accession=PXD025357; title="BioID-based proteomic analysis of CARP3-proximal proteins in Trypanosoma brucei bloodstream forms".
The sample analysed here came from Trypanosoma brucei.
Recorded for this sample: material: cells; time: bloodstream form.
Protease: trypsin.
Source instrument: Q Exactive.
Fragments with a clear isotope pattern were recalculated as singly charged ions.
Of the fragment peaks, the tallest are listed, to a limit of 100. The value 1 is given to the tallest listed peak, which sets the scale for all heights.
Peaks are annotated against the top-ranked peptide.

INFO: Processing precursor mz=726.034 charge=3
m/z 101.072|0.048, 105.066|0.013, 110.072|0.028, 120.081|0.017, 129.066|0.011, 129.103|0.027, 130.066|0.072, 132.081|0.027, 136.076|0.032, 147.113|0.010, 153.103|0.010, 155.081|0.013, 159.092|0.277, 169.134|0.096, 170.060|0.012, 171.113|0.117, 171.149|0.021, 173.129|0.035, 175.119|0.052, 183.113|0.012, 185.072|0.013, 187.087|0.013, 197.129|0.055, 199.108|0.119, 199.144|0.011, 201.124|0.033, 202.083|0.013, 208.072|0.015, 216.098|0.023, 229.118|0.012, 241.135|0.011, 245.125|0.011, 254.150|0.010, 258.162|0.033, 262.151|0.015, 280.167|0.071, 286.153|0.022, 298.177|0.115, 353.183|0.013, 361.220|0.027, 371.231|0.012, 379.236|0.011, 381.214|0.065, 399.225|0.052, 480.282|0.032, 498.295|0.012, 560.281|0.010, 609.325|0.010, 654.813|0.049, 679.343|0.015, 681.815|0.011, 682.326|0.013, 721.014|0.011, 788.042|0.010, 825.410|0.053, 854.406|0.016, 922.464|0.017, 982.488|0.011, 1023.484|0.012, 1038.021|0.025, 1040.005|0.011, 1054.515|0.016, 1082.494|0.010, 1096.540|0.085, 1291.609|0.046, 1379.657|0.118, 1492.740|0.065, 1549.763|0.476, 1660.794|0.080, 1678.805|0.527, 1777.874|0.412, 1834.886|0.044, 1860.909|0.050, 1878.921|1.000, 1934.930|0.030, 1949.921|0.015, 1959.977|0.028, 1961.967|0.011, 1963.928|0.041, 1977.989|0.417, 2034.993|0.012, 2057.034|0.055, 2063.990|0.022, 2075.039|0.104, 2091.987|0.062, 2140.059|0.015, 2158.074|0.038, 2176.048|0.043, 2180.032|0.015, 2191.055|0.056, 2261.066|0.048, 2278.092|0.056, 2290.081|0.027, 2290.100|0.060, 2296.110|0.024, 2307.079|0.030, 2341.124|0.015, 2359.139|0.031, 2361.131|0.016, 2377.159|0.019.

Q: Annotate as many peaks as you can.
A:
175.119 → y1
262.151 → y2
361.220 → y3
825.410 → y7
1096.540 → y9
654.813 → y11²⁺
1379.657 → y12
1492.740 → y13
1549.763 → y14
1678.805 → y15
1777.874 → y16
1878.921 → y17
1977.989 → y18
2075.039 → y19
1038.021 → y19²⁺
199.108 → b2
298.177 → b3
399.225 → b4
498.295 → b5
245.125 → y2-NH3
681.815 → y12-NH3²⁺
1660.794 → y15-H2O
1860.909 → y17-H2O
1959.977 → y18-H2O
2057.034 → y19-H2O
280.167 → b3-H2O
381.214 → b4-H2O
480.282 → b5-H2O
609.325 → b6-H2O
171.113 → a2
371.231 → a4
169.134 → internal PV-CO
173.129 → internal VT-CO
183.113 → internal VT-H2O
197.129 → internal PV
201.124 → internal VT
229.118 → internal VE
120.081 → imm. F

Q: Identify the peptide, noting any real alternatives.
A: TPVTVEGIAPDRDFSTEVSR
Estimated confidence: very high, 99%
Competing matches: n/a

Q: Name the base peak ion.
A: m/z 1878.921: y17, the last 17 residues (TVEGIAPDRDFSTEVSR), charge 1+.